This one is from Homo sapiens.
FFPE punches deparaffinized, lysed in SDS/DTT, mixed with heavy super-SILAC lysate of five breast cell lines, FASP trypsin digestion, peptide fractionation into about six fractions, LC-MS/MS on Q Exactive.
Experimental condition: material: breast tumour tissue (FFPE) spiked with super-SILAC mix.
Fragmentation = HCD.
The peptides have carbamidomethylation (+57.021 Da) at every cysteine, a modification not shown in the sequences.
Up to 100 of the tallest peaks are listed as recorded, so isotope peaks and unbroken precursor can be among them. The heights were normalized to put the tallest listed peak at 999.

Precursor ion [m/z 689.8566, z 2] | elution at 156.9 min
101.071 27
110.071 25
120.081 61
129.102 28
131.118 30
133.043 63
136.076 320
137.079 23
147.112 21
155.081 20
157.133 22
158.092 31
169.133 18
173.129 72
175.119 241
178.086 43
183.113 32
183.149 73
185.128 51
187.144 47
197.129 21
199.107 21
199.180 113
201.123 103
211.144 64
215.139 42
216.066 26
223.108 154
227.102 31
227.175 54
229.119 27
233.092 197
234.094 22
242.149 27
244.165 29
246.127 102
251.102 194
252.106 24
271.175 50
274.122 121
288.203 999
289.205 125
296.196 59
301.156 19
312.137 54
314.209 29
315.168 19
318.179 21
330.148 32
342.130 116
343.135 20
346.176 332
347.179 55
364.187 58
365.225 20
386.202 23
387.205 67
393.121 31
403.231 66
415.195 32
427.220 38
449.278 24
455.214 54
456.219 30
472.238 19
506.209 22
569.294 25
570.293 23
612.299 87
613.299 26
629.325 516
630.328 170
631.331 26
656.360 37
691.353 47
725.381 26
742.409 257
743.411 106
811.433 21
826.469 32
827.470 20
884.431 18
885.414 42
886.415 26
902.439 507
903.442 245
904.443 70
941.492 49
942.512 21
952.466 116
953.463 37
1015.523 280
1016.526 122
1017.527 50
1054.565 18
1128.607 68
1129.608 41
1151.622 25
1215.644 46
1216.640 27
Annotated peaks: 175.119 = y1, 288.203 = y2, 403.231 = y3, 629.325 = y5, 315.168 = y5^2+, 742.409 = y6, 902.439 = y7, 1015.523 = y8, 1128.607 = y9, 1215.644 = y10, 251.102 = b2, 364.187 = b3, 158.092 = y1-NH3, 271.175 = y2-NH3, 386.202 = y3-NH3, 612.299 = y5-NH3, 725.381 = y6-NH3, 884.431 = y7-H2O, 885.414 = y7-NH3, 233.092 = b2-H2O, 346.176 = b3-H2O, 223.108 = a2, 173.129 = SL-CO internal, 183.113 = SL-H2O internal, 183.149 = LP-CO internal, 199.107 = PE-CO internal, 199.180 = LL-CO internal, 201.123 = SL internal, 211.144 = LP internal, 227.102 = PE internal, 227.175 = LL internal, 229.119 = DI internal, 246.127 = LC-CO internal, 274.122 = LC internal, 296.196 = SLL-H2O internal, 314.209 = SLL internal, 342.130 = PED internal, 387.205 = LLC internal, 455.214 = LPED internal, 133.043 = Imm-C(cam), 136.076 = Imm-Y, 137.079 = Imm-Y M+1, 234.094 = b2-H2O M+1, 252.106 = b2 M+1, 289.205 = y2 M+1, 343.135 = PED internal M+1, 347.179 = b3-H2O M+1, 456.219 = LPED internal M+1, 613.299 = y5-NH3 M+1, 630.328 = y5 M+1, 631.331 = y5 M+2, 743.411 = y6 M+1, 886.415 = y7-NH3 M+1, 903.442 = y7 M+1, 904.443 = y7 M+2, 1016.526 = y8 M+1, 1017.527 = y8 M+2, 1129.608 = y9 M+1, 1216.640 = y10 M+1
Best match: YSLLCLPEDIR [high, 99%]
Mods: only the fixed ones; Calculated mass: 1377.6962 Da; Bonds covered: 9 of 10; Neutral mass: 1377.699 Da